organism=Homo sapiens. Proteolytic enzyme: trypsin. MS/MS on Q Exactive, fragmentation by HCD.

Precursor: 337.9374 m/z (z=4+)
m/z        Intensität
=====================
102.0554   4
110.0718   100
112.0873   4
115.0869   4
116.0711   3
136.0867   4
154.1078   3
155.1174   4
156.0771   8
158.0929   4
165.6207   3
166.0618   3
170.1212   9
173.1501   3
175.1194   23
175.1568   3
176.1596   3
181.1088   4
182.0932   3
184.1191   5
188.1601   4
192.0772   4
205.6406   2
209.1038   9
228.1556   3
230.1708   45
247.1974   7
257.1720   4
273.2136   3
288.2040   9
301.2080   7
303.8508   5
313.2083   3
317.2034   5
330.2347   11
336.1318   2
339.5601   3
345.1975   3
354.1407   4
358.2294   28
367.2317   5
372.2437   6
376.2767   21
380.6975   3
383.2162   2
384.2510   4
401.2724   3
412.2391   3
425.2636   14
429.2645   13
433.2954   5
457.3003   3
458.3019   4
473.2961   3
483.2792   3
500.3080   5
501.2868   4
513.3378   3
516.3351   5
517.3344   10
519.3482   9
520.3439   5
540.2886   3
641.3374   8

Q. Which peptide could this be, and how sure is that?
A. [TMT6plex]-QAAAHTDHLR, probability 0.99

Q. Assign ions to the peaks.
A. y1 +R (175.12) | y2 +L (288.20) | y3 +H (425.26) | y4 +D (540.29) | y5 +T (641.34) | b1 +[TMT6plex]-Q (358.23) | b2 +A (429.26) | b3 +A (500.31) | y1-17 (158.09) | y6-18^2+ (380.70) | b2-17 (412.24) | b3-17 (483.28) | a1 (330.23) | a2 (401.27) | internal AH-28 (181.11) | internal AH (209.10) | internal HTD-18 (336.13) | internal HTD (354.14) | imm H (110.07) | imm R-17 (112.09) | intact tag (230.17)

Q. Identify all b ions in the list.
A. b1, b2 and b3.

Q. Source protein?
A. MICOS complex subunit MIC60 (IMMT, Q16891), residues 486 to 495.